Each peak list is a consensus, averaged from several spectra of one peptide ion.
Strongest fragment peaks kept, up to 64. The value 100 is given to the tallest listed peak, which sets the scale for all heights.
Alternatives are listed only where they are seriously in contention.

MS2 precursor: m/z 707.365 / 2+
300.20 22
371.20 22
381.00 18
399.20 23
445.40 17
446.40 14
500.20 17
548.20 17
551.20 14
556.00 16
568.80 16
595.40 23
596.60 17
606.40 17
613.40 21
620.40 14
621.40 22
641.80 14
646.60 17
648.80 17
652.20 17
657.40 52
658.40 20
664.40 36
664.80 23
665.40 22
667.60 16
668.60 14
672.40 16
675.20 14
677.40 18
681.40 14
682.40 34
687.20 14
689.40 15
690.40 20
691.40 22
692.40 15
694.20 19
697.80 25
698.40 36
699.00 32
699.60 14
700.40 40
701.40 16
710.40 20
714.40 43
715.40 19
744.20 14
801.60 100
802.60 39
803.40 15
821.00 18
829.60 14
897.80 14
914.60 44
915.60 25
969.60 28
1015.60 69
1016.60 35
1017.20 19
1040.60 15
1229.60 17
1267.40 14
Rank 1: SPDVTLSGPDANIK (0.99)
Mods: none
Elemental formula: C60H100N16O23
Calculated monoisotopic mass: 1412.7147 Da
Share of listed intensity explained: 53%
Bond coverage: 9 of 13
Assigned peaks: y8 = 801.60, y10 = 1015.60, y6 = 657.40, y9 = 914.60, y7 = 714.40, b7 = 700.40, y8 isotope = 802.60, prec-H2O²⁺ = 698.40, y10 isotope = 1016.60, b7-H2O = 682.40, b10 = 969.60, y9 isotope = 915.60, b6-H2O = 595.40, b4 = 399.20, a4 = 371.20, b3 = 300.20, b6 = 613.40, y6 isotope = 658.40, y7 isotope = 715.40, y4 = 445.40, b5 = 500.20, y12 = 1229.60, b7 isotope = 701.40, a7 = 672.40, b11 = 1040.60

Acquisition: Sample: Danio rerio. Precursors were fragmented using CID. Low-resolution MS/MS; allow 0.5 m/z on fragment masses.